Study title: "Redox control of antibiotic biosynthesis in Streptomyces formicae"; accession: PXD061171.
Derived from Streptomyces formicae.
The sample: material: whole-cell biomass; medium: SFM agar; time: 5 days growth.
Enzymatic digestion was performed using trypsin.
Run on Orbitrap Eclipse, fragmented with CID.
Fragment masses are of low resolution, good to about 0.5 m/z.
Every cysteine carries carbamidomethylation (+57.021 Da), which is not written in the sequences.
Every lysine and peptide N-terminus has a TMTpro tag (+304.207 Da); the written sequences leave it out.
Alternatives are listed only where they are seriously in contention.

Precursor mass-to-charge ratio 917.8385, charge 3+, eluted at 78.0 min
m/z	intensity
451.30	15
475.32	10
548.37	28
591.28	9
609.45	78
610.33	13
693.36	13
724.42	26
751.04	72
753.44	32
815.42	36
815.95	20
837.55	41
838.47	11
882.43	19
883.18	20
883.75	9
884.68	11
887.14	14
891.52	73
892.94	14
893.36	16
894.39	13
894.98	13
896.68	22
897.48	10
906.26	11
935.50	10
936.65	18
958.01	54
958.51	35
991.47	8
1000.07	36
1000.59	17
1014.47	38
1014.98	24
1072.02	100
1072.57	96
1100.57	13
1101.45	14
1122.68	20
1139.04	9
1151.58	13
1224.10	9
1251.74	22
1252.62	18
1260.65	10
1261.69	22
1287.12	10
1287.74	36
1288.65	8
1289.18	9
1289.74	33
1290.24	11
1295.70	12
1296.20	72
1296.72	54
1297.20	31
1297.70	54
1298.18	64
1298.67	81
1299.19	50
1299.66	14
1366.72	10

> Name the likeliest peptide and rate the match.
AVYDEAKDEWVLDGTK
Confidence: 99%

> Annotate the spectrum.
y1 +K: 451.30
y3 +GT: 609.45
y4 +D: 724.42
y5 +L: 837.55
y6 +V: 936.65
y7 +W: 1122.68
y8 +E: 1251.74
y9 +D: 1366.72
y12 2+ +EAK: 1000.07
y14 2+ +YD: 1139.04
b2 +AV: 475.32
b4 +YD: 753.44
b5 +E: 882.43
b7 2+ +AK: 693.36
b8 2+ +D: 751.04
b9 2+ +E: 815.42
b11 2+ +WV: 958.01
b12 2+ +L: 1014.47
b13 2+ +D: 1072.02
b14 2+ +G: 1100.57
b15 2+ +T: 1151.58
b6-H2O or y11 2+: 935.50
y5 isotope: 838.47
y8 isotope: 1252.62

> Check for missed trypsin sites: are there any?
The count is 1, after K7.

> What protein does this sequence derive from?
Butyryl-CoA dehydrogenase (KY5_0343c, A0A291Q0U5), residues 145 to 160.

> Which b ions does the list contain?
b2, b4, b5, b7, b8, b9, b11, b12, b13, b14 and b15.

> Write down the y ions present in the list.
y1, y3, y4, y5, y6, y7, y8, y9, y12 and y14.